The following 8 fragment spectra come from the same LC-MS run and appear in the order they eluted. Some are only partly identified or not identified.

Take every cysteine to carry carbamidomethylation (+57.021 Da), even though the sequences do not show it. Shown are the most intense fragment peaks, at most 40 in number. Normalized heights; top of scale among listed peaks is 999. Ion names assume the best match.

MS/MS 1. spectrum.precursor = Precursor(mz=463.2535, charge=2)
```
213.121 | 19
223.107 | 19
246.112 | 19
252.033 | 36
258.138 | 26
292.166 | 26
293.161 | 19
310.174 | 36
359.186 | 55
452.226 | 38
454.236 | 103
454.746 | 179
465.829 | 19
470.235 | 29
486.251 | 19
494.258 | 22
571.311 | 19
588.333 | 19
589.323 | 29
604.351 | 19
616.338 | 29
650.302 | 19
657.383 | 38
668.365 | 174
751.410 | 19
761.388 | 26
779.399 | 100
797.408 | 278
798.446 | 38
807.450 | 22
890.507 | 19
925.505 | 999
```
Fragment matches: y(2) +YK = 310.17; y(6) = 668.37; y(7) +E = 797.41; b(3) +KET = 359.19; b(6) +SGL = 616.34; b(7) +Y = 779.40; y(2)-H2O = 292.17; b(7)-H2O = 761.39; precursor-NH3^2 = 454.75; precursor = 925.51; int(TSG) = 246.11
Peptide candidates:
* KETSGLYK (confidence 80%)

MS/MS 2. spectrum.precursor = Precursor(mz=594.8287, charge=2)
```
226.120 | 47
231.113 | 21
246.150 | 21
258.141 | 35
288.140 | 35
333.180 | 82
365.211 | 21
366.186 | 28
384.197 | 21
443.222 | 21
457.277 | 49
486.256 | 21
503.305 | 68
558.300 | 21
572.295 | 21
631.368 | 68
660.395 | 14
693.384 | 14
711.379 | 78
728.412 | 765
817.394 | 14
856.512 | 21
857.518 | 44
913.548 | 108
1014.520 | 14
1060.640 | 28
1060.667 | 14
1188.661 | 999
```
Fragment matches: no ion series assigned
Peptide candidates: no peptide assigned

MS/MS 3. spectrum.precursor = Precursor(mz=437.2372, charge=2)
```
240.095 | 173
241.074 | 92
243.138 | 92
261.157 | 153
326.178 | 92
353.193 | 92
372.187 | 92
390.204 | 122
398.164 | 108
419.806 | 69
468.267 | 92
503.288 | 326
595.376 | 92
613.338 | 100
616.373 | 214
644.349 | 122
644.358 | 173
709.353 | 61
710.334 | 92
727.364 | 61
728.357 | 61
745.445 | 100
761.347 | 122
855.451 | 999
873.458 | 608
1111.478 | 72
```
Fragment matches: y(2) +NK = 261.16; y(3) +E = 390.20; y(4) +L = 503.29; y(5) +I = 616.37; b(5) = 613.34; b(6) +N = 727.36; y(3)-H2O = 372.19; y(4)-H2O^2 = 243.14; b(2)-H2O = 240.10; b(6)-H2O = 709.35; b(6)-NH3 = 710.33
Peptide candidates:
* QEILENK (confidence 95%)

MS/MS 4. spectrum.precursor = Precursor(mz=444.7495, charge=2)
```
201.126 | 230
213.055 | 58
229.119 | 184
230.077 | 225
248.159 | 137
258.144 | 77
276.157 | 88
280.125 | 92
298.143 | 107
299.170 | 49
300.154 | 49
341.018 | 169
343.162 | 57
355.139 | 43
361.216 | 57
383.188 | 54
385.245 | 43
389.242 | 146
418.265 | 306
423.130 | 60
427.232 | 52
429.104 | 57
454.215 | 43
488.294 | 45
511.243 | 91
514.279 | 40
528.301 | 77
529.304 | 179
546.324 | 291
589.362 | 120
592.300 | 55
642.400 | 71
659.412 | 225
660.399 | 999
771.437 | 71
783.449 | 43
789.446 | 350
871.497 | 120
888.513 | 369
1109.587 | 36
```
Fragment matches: no ion series assigned
Peptide candidates: not identified

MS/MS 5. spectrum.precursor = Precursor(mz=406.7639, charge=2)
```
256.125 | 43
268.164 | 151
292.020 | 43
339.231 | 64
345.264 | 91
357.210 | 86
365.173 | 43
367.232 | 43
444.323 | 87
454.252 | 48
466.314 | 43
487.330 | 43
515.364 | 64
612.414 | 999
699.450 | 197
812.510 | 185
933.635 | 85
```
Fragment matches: y(4) = 444.32; y(5) +A = 515.36; y(6) +P = 612.41; y(7) +S = 699.45; int(PAV) = 268.16; int(PAVV) = 367.23
Peptide candidates:
* ISPAVVVK (confidence 80%)

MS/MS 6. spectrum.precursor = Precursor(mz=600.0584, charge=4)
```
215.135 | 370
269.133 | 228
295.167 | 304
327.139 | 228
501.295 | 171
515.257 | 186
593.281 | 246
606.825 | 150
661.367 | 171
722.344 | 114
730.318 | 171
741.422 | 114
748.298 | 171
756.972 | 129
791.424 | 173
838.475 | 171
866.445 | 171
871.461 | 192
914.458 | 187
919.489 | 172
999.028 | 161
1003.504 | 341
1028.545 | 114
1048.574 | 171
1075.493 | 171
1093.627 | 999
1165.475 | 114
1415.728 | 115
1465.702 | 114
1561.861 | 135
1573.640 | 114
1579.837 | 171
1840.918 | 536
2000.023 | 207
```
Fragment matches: no ion series assigned
Peptide candidates: unknown

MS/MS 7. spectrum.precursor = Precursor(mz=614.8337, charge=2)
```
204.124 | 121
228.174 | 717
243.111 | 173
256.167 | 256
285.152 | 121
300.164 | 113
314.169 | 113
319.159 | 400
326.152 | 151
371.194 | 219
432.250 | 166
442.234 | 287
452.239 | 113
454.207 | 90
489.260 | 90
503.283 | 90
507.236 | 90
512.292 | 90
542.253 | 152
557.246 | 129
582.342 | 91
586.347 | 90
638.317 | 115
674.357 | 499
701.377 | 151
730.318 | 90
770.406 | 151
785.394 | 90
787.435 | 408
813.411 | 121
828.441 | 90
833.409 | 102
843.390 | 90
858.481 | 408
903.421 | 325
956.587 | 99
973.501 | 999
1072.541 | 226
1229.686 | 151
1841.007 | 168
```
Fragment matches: no ion series assigned
Peptide candidates: unidentified

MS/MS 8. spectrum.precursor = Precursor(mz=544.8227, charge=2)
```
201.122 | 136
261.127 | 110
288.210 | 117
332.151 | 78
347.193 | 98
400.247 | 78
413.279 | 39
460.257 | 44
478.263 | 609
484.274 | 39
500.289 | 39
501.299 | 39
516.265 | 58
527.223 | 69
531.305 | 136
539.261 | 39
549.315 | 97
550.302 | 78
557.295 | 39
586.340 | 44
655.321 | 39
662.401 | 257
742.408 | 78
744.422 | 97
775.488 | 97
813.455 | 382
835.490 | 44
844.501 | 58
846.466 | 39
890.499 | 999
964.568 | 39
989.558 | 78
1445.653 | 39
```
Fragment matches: no ion series assigned
Peptide candidates: unassigned

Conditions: The sample material stems from Xenopus laevis. The sample: material: chromatin immunoprecipitate from sperm nuclei replicated in egg extract; extract: formaldehyde cross-linked chromatin immunoprecipitation, in-gel tryptic digest. Digestion of the proteins employed trypsin. The peptides were measured on TripleTOF 4600.